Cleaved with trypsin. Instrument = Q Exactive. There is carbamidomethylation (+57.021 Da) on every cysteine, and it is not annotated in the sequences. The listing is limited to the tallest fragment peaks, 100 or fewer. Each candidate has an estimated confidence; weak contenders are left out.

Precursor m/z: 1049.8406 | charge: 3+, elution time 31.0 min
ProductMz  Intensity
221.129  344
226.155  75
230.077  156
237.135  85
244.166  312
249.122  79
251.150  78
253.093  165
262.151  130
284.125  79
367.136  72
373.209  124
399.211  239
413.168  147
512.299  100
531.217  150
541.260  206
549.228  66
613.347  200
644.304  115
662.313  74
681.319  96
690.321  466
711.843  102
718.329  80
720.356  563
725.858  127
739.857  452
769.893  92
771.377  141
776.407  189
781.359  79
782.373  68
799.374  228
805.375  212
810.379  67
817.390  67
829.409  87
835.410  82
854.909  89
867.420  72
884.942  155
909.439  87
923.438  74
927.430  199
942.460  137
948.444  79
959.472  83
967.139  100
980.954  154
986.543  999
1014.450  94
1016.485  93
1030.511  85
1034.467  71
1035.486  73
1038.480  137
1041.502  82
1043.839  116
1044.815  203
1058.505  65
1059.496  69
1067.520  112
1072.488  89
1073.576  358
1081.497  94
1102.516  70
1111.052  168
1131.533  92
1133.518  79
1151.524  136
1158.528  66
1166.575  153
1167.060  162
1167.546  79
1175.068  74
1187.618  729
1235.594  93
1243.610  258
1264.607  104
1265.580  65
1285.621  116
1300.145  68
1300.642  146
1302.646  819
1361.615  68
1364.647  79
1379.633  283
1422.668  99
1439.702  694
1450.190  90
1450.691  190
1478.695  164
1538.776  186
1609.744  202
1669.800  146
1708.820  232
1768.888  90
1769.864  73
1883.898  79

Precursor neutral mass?
3146.500 Da, where the mass equals 3 times (m/z − 1.00728).

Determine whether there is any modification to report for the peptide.
No, none.

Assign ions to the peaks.
986.543 y8
1302.646 y11
1187.618 y10
1439.702 y12
720.356 y12++
690.321 b13++
739.857 b14++
1073.576 y9
221.129 a2
1379.633 b13
1243.610 y21++
399.211 y3
1708.820 b16
799.374 b8
805.375 b15++
1609.744 b15
613.347 y5
927.430 b9
1450.691 y26++ isotope
776.407 y6
1538.776 y13
1111.052 y19++
253.093 internal HD
1478.695 b14
230.077 internal DN
884.942 y15++
980.954 b18++
1166.575 y20-NH3++
531.217 b6-H2O
1300.642 y22++ isotope
1669.800 y14
771.377 a8
942.460 y16++
1151.524 b11
262.151 y2
1043.839 precursor-H2O+++
1285.621 y11-NH3
644.304 b7-H2O
1067.520 y18++
1264.607 b12
711.843 y12-NH3++
512.299 y4
967.139 y26+++
1422.668 y12-NH3
681.319 b13-H2O++
1081.497 b20++
769.893 y13++
1450.190 y26++
1768.888 y15
854.909 b16++
1072.488 b20-H2O++
237.135 internal VH
835.410 y14++
249.122 b2
1133.518 b11-H2O
781.359 b8-H2O
1883.898 y16
251.150 internal LH
923.438 b17++
662.313 b7
1175.068 y20++
367.136 internal HDN
1361.615 b13-H2O
1300.145 y22++
549.228 b6

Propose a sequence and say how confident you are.
TFGDGALHQSHIDVMVHDNSPLYTIHSR
Certainty: 0.99